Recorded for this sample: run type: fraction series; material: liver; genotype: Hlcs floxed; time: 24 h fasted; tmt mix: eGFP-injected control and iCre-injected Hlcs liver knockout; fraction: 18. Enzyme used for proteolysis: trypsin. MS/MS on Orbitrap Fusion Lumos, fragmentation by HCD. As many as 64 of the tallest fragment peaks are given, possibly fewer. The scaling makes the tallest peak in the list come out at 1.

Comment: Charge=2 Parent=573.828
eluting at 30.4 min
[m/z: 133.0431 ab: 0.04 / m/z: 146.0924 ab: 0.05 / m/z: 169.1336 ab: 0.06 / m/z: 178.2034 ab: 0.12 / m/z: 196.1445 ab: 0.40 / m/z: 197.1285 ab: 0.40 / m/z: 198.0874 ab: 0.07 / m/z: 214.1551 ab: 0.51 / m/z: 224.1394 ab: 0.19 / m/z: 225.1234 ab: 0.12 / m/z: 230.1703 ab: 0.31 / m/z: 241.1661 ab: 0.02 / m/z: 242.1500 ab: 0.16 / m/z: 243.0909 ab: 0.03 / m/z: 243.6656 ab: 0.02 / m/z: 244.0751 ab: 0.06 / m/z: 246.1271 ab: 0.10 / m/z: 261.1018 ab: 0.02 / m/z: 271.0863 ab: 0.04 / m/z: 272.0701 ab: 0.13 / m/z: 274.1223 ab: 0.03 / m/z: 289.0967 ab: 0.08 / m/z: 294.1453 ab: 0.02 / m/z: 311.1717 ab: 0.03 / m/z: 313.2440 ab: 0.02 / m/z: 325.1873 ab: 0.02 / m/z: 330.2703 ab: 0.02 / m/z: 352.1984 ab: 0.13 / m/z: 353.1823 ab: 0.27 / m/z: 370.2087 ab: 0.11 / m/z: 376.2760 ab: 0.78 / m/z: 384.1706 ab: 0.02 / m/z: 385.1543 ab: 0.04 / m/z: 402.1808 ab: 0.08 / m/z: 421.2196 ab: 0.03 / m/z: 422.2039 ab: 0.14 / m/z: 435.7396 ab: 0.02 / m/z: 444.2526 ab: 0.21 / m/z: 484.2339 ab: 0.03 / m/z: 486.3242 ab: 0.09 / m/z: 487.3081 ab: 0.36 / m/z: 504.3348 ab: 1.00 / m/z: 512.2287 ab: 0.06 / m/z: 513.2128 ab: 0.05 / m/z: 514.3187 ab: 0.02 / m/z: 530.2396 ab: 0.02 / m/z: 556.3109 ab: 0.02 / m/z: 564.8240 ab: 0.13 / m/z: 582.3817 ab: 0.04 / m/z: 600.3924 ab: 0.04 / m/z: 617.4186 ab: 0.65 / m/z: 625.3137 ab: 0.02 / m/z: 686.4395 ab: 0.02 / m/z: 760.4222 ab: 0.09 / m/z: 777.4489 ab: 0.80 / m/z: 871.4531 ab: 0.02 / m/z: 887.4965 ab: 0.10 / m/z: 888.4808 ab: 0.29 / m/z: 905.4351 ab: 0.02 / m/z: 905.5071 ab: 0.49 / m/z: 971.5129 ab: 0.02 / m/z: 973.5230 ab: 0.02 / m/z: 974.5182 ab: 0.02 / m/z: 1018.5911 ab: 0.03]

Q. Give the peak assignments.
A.
y1 376.2760
y2 504.3348
y3 617.4186
y4 777.4489
y5 905.5071
y6 1018.5911
b2 242.1500
b3 370.2087
b4 530.2396
y2-H2O 486.3242
y2-NH3 487.3081
y3-NH3 600.3924
y4-NH3 760.4222
y5-NH3 888.4808
b2-H2O 224.1394
b2-NH3 225.1234
b3-H2O 352.1984
b3-NH3 353.1823
b4-H2O 512.2287
b4-NH3 513.2128
b5-H2O 625.3137
a2 214.1551
p-H2O++ 564.8240
int C[+57.0215]L-CO 246.1271
int QC[+57.0215]-CO 261.1018
int C[+57.0215]L 274.1223
int QC[+57.0215] 289.0967
int IQC[+57.0215] 402.1808
immonium C(cam) 133.0431
intact tag 230.1703

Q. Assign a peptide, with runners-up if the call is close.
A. QIQC[+57.0215]LQK[+229.1629] (near certain, 99%)

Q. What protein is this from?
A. cAMP-dependent protein kinase type I-alpha regulatory subunit (Prkar1a, Q9DBC7), residues 64 to 70.

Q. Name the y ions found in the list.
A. y1, y2, y3, y4, y5 and y6.